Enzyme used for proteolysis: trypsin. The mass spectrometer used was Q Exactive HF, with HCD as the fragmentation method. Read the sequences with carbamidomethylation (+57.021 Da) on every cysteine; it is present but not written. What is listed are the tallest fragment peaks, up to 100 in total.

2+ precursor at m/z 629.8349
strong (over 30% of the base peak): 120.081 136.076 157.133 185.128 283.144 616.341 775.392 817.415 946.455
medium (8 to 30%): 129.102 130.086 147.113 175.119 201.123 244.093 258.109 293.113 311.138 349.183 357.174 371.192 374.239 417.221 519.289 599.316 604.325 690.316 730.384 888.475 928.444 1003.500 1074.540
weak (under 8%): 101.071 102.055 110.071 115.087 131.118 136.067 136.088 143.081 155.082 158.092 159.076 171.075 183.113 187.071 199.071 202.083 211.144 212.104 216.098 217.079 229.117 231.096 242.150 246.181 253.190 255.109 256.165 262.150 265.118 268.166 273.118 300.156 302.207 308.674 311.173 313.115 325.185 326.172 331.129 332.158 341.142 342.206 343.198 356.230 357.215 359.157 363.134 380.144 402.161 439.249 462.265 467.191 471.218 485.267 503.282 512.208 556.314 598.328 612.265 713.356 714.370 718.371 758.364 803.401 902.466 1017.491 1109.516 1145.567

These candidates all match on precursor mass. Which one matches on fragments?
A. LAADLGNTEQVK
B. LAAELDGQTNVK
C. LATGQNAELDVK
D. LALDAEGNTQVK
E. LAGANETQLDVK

The answer is LAADLGNTEQVK, option A.

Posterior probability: 0.99
Assignments:
- 185.128: b2
- 157.133: a2
- 775.392: y7
- 258.109: internal AAD
- 888.475: y8
- 371.192: b4
- 1074.540: y10
- 357.174: internal EQV
- 147.113: y1
- 604.325: y5
- 129.102: y1-H2O
- 374.239: y3
- 1003.500: y9
- 130.086: y1-NH3
- 503.282: y4
- 1145.567: y11
- 718.371: y6
- 246.181: y2
- 356.230: y3-H2O
- 256.165: b3
- 359.157: internal TEQ
- 758.364: y7-NH3
- 357.215: y3-NH3
- 300.156: internal ADL
- 485.267: y4-H2O
- 273.118: internal GNT
- 101.071: immonium Q
- 343.198: a4
- 255.109: internal GNT-H2O
- 341.142: internal TEQ-H2O
- 102.055: immonium E
- 402.161: internal GNTE
Looks chimeric with: FYESNPGLSSR, 2+, precursor 628.80. Ions: y1 175.119, y2 262.150, b2 311.138, y3 349.183, y4 462.265, y5 519.289, y6 616.341, y7 730.384, y8 817.415, y9 946.455, y10 1109.516